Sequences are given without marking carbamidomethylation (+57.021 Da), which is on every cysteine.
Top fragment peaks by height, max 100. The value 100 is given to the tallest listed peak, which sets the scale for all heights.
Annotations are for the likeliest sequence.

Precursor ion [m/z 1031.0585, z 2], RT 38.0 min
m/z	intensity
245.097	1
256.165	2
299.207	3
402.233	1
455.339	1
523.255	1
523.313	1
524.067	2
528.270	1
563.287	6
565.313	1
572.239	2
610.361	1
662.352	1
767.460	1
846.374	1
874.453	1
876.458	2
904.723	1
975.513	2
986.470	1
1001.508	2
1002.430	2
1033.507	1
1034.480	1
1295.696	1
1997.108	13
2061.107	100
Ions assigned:
b3+: 256.165
y4-CH4SO+: 402.233
y5+: 563.287
y6+: 662.352
y9-H2O+: 1001.508
p+: 2061.107
Ranked matches:
  IAAAQAAGLFKDEIVPM[+15.9949]ATK (low, 60%)

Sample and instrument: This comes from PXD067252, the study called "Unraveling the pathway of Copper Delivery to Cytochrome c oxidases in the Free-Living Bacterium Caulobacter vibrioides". Organism of origin: Caulobacter vibrioides NA1000. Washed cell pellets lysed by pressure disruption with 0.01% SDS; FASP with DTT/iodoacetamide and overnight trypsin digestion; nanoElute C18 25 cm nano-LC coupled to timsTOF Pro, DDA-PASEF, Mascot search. Sample conditions: strain: NA1000; material: whole cells. Digestion protease: trypsin. For these measurements the instrument was timsTOF Pro.